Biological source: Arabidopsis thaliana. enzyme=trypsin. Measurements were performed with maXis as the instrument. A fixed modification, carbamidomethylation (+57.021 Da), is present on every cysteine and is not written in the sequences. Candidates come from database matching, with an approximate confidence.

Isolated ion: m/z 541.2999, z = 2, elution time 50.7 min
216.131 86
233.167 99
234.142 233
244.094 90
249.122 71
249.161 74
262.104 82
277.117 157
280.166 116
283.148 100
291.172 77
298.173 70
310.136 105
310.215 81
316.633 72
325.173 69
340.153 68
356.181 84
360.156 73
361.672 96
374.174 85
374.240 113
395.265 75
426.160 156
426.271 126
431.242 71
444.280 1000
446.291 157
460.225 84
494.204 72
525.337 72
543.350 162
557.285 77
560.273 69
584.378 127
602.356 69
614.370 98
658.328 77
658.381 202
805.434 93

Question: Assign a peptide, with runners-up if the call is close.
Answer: LYFDVPLSK
Assignment confidence: almost certain

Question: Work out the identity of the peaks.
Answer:
- y2 +SK, 234.142
- y4 +PL, 444.280
- y5 +V, 543.350
- y6 +D, 658.381
- y7 +F, 805.434
- y2-H2O, 216.131
- y4-H2O, 426.271
- y5-H2O, 525.337
- a2, 249.161
- PLS-H2O internal, 280.166
- PLS internal, 298.173